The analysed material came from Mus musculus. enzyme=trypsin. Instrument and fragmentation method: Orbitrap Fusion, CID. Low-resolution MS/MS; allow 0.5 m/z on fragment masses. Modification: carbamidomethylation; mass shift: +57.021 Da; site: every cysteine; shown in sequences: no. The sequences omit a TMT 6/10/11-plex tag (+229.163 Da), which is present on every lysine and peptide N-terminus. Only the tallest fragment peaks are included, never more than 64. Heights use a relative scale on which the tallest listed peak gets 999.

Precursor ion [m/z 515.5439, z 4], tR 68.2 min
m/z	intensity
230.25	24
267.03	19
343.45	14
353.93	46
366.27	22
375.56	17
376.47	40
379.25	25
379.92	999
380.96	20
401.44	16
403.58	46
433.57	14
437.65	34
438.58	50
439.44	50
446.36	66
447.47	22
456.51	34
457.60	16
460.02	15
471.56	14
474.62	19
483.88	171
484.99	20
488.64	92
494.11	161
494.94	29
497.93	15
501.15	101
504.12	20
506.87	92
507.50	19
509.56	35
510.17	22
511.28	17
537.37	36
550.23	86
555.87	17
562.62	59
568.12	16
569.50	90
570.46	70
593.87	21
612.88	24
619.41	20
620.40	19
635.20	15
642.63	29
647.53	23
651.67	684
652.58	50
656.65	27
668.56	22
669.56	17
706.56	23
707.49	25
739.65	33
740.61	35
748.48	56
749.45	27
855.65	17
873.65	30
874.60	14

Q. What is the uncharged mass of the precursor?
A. 2058.146 Da, from (m/z − 1.00728) × 4.

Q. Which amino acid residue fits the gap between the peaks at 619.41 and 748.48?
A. The residue mass of glutamate (E) is 129.04, which matches the gap of 129.07.

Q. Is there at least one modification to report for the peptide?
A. No, none to report.

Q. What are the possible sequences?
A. ILYESTHLDPERK (prob. 0.99)

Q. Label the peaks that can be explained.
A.
ion	m/z
y(1)	376.47
y(4)++	379.92
b(2)	456.51
y(6)++	494.11
y(7)++	562.62
b(3)	619.41
b(9)++	651.67
y(9)++	656.65
y(4)-H2O	740.61
b(4)	748.48
b(4) 13C	749.45
y(5)	873.65
y(5) 13C	874.60

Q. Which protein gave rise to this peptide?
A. Cytochrome c oxidase assembly protein COX20, mitochondrial (Cox20, Q9D7J4), residues 98 to 110.

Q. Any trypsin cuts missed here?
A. n = 1; after R12.

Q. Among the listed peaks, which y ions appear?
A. y1, y4, y5, y6, y7 and y9.